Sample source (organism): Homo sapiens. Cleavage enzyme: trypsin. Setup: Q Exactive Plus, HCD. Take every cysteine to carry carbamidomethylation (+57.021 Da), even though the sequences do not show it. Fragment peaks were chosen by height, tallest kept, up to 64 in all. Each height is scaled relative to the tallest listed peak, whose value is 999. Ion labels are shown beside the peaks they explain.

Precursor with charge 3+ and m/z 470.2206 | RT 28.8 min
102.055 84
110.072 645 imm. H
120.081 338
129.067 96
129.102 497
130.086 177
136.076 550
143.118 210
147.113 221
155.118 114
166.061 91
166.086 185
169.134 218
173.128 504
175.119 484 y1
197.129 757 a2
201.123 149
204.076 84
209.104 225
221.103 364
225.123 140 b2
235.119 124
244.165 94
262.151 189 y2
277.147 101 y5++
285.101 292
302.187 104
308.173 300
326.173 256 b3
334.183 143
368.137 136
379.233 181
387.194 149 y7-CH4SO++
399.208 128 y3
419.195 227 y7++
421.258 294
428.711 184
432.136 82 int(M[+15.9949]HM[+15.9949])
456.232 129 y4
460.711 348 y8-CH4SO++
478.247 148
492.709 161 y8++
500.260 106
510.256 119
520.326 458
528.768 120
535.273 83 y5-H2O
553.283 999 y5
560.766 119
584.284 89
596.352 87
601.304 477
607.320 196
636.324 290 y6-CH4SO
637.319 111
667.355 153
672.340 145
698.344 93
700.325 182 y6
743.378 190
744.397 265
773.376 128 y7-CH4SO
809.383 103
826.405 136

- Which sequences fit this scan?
  1. [-17.0265]-QLTVM[+15.9949]HM[+15.9949]PGHSR (high, 99%)